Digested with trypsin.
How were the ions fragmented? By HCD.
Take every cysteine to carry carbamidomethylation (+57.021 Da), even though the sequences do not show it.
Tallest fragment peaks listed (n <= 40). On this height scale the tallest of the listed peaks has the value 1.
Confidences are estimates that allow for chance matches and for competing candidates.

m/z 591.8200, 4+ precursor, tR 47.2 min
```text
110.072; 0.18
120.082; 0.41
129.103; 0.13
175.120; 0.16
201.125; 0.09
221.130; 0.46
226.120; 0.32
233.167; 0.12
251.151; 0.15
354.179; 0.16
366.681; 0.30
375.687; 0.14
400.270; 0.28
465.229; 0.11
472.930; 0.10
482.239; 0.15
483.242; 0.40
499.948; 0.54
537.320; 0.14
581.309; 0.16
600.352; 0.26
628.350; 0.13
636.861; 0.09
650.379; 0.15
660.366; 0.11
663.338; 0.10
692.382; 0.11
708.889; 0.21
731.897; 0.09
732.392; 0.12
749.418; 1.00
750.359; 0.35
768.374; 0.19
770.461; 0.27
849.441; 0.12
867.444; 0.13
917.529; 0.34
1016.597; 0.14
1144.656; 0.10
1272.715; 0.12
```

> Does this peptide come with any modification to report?
No, none.

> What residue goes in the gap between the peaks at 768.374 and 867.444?
Spacing 99.070 -> valine (V), residue mass 99.068.

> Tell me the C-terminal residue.
Arginine, i.e. R.

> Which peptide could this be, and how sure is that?
HITMPTSVPQQQVFGLAEPKR (confidence 99%)

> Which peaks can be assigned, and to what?
175.120 = y(1) | 400.270 = y(3) | 600.352 = y(5) | 770.461 = y(7) | 917.529 = y(8) | 1016.597 = y(9) | 1144.656 = y(10) | 1272.715 = y(11) | 636.861 = y(11)++ | 749.418 = y(13)++ | 499.948 = y(13)+++ | 251.151 = b(2) | 483.242 = b(4) | 768.374 = b(7) | 867.444 = b(8) | 628.350 = y(11)-NH3++ | 692.382 = y(12)-NH3++ | 465.229 = b(4)-H2O | 663.338 = b(6)-H2O | 750.359 = b(7)-H2O | 375.687 = b(7)-H2O++ | 849.441 = b(8)-H2O | 226.120 = internal-PQ | 354.179 = internal-PQQ | 482.239 = internal-PQQQ | 581.309 = internal-PQQQV | 110.072 = immonium H | 120.082 = immonium F

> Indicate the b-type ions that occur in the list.
b2, b4, b7 and b8.

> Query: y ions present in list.
y1, y3, y5, y7, y8, y9, y10, y11 and y13.